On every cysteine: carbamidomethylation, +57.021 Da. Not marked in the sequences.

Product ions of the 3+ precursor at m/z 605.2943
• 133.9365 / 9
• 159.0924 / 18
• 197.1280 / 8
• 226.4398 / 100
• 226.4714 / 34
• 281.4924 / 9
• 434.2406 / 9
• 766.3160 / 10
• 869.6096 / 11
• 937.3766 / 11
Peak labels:
ion	m/z
imm. W	159.0924
b2	197.1280
y4	434.2406
y7	766.3160
y9	937.3766
Assignment: VPAVPVQWGNCGDTGTR (prob. 90%)
Precursor error: +1.8 ppm; Share of listed intensity explained: 26%; Bond coverage: 4 of 16; From protein: Serine protease HTRA4 (HTRA4, P83105); Residues the ladder does not order: V1-P2, A3-W8, G9-N10, C11-D13, T14-R17

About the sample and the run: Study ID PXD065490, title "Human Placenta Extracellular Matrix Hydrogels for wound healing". The sample was prepared from Homo sapiens. The sample: material: decellularized placental extracellular matrix. Proteolysis was carried out with trypsin. Acquisition instrument: Orbitrap Exploris 480.